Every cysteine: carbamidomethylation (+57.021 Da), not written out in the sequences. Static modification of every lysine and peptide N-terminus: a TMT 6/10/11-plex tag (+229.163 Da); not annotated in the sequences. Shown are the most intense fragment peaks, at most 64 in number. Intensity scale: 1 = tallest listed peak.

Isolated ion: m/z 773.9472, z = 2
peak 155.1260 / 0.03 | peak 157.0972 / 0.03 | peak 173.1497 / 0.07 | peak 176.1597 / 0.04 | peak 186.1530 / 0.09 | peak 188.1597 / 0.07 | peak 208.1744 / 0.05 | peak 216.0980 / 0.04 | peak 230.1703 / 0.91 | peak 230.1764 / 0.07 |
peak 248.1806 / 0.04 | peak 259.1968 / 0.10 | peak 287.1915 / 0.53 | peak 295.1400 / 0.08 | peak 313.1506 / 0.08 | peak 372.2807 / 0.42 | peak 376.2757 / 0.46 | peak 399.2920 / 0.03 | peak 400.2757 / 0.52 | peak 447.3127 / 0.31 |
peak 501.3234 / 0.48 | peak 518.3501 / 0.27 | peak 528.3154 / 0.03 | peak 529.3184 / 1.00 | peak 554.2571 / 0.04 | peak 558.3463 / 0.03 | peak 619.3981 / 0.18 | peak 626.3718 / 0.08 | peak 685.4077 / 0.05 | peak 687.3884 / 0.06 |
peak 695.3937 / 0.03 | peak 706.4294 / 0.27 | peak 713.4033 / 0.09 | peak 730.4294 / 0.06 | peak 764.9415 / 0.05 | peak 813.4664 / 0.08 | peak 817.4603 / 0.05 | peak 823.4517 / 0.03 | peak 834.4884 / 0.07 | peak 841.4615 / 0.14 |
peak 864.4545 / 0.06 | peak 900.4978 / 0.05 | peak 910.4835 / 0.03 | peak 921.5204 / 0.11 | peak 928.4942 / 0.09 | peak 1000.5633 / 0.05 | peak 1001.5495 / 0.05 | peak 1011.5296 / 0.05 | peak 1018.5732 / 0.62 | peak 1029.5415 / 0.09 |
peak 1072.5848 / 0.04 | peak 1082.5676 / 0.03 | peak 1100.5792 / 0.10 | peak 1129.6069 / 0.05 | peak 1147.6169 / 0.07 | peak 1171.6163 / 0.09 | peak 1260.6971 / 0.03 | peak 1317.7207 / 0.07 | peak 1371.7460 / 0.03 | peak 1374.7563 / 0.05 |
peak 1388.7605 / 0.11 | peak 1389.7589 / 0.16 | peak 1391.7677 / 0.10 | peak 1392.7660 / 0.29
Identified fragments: 376.2757 = y1 +K, 447.3127 = y2 +A, 518.3501 = y3 +A, 619.3981 = y4 +T, 706.4294 = y5 +S, 834.4884 = y6 +Q, 921.5204 = y7 +S, 1018.5732 = y8 +P, 1147.6169 = y9 +E, 1260.6971 = y10 +L, 287.1915 = b1 +G, 400.2757 = b2 +L, 529.3184 = b3 +E, 626.3718 = b4 +P, 713.4033 = b5 +S, 841.4615 = b6 +Q, 928.4942 = b7 +S, 1029.5415 = b8 +T, 1100.5792 = b9 +A, 1171.6163 = b10 +A, 817.4603 = y6-17, 1000.5633 = y8-18, 1001.5495 = y8-17, 1129.6069 = y9-18, 695.3937 = b5-18, 823.4517 = b6-18, 910.4835 = b7-18, 1011.5296 = b8-18, 1082.5676 = b9-18, 259.1968 = a1, 372.2807 = a2, 501.3234 = a3, 685.4077 = a5, 813.4664 = a6, 900.4978 = a7, 1072.5848 = a9, 764.9415 = precursor-18(2+), 216.0980 = SQ internal, 295.1400 = PSQ-18 internal, 313.1506 = PSQ internal, 230.1703 = whole tag
Best candidate: GLEPSQSTAAK (99%)
Modifications: only the fixed ones; Molecular formula: C61[13C]8H117N15[15N]2O22; Precursor mass error: +2.0 ppm; Share of listed intensity explained: 83%; Cleavages seen: 10 of 10; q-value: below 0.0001; Source protein: ATP-dependent RNA helicase DDX24 (DDX24, Q9GZR7); Residues: 162-172; Order not fixed by the main ion series: none

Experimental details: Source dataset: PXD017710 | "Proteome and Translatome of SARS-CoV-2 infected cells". The sample material stems from Homo sapiens. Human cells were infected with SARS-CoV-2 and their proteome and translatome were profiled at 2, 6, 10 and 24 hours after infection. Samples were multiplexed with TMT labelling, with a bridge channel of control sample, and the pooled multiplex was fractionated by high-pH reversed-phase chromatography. Experimental condition: run type: fraction series; material: cells; fraction: 4. enzyme=trypsin. Acquired on Q Exactive HF with HCD.